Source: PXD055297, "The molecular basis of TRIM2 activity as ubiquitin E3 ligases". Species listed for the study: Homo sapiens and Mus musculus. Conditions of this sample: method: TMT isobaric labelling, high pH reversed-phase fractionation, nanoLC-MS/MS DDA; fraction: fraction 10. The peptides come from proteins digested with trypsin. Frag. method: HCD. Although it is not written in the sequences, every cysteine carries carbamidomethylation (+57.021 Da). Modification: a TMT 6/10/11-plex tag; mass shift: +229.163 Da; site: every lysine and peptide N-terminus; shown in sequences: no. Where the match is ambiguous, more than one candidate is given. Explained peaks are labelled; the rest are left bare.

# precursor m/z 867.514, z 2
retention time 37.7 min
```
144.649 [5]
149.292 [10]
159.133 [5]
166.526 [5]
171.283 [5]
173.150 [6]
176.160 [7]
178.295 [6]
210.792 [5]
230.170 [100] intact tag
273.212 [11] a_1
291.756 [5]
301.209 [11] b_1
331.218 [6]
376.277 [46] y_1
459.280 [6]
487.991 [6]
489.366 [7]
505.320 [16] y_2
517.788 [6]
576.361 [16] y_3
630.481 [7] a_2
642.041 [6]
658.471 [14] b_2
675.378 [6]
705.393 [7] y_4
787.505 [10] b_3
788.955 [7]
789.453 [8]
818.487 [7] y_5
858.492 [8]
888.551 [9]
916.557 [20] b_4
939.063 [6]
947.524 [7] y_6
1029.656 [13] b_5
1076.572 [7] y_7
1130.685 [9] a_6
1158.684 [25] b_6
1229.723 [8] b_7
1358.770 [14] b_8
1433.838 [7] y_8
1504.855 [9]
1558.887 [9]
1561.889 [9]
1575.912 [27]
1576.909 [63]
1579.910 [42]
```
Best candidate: AKEELEAEK, almost certain
Mods: only the fixed ones | Molecular formula: C68[13C]12H135N14[15N]3O24 | Calculated mass: 1733.0180 Da | Matched intensity: 54% | Backbone bonds with an ion: 8 of 8 | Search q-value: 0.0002